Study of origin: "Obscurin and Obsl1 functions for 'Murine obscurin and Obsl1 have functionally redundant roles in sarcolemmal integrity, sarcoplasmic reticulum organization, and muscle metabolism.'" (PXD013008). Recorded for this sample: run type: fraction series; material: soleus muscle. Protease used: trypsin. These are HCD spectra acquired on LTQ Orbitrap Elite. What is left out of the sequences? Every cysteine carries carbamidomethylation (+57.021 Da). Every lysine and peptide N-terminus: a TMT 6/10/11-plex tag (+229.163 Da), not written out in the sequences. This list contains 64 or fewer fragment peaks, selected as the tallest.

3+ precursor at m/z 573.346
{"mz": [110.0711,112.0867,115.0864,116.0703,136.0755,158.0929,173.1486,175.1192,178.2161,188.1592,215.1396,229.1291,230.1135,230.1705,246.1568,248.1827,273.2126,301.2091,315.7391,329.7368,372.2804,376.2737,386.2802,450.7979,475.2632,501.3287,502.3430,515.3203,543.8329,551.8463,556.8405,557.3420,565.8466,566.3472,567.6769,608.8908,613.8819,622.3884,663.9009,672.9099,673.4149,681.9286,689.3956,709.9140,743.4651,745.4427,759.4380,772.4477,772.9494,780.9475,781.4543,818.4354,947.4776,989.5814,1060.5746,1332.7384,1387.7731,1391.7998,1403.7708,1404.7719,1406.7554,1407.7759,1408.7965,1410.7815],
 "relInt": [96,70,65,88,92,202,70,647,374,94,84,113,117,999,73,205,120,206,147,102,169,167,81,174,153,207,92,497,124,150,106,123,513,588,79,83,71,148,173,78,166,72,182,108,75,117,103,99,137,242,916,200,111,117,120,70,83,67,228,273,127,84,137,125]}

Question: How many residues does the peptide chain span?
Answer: 11 residues in total.

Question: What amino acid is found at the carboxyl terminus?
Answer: Arginine [R].

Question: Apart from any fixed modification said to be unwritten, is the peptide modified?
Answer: No modification to report.

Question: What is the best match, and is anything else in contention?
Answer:
- AKLEETITQAR, very strong, 99%

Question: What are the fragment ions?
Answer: y(1) at 175.1192, y(2) at 246.1568, y(4) at 475.2632, y(6) at 689.3956, y(7) at 818.4354, y(8) at 947.4776, y(9) at 1060.5746, b(1) at 301.2091, b(2)^2+ at 329.7368, b(3)^2+ at 386.2802, b(4)^2+ at 450.7979, b(5)^2+ at 515.3203, b(6)^2+ at 565.8466, b(7)^2+ at 622.3884, b(8)^2+ at 672.9099, b(10)^2+ at 772.4477, y(1)-NH3 at 158.0929, y(2)-NH3 at 229.1291, b(6)-H2O^2+ at 556.8405, b(6)-NH3^2+ at 557.3420, b(7)-NH3^2+ at 613.8819, b(8)-H2O^2+ at 663.9009, a(1) at 273.2126, precursor-NH3^3+ at 567.6769, Imm-R-NH3 at 112.0867, whole tag at 230.1705, b(6)^2+ isotope at 566.3472, b(10)^2+ isotope at 772.9494

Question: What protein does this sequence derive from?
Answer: Voltage-dependent calcium channel subunit alpha-2/delta-1 (Cacna2d1, O08532), residues 633 to 643.

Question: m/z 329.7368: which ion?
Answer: At m/z 329.7368: b(2)^2+, corresponding to the first 2 residues (AK), charge 2+.

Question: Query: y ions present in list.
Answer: y1, y2, y4, y6, y7, y8 and y9.

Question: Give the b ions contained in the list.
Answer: b1, b2, b3, b4, b5, b6, b7, b8 and b10.